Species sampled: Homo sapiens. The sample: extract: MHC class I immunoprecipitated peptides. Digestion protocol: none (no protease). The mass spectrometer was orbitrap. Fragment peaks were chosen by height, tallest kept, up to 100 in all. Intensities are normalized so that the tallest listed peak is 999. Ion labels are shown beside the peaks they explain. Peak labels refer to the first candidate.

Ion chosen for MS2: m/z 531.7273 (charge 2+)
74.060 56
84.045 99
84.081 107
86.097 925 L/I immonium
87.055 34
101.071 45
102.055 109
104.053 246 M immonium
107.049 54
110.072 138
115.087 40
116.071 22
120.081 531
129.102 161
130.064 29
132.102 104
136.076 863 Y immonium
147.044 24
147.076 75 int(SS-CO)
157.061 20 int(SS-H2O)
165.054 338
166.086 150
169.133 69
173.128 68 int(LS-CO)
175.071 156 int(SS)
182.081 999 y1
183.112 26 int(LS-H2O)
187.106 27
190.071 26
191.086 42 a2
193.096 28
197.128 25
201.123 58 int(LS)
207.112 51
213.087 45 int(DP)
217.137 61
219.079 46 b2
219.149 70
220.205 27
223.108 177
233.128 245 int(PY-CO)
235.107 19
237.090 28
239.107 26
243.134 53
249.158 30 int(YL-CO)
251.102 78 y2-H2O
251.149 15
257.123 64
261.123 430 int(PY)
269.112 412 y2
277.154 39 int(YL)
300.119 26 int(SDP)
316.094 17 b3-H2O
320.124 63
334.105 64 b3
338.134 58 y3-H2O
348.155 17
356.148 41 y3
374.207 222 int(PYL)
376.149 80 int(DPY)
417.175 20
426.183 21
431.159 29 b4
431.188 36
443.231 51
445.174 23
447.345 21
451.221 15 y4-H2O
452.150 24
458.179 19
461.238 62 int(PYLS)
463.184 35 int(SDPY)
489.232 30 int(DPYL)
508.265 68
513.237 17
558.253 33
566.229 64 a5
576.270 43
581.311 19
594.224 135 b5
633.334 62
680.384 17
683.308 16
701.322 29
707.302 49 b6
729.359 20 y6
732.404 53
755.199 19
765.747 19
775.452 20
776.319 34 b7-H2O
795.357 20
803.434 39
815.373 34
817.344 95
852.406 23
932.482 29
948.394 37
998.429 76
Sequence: MSDPYLSSY (0.99)
Theoretical neutral mass: 1061.4376 Da | Explained intensity: 60% | Bonds covered: 7 of 8 | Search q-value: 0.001 | Organism: Homo sapiens | Observed mass: 1061.440 Da | Residues whose order the peaks leave open: M1-S2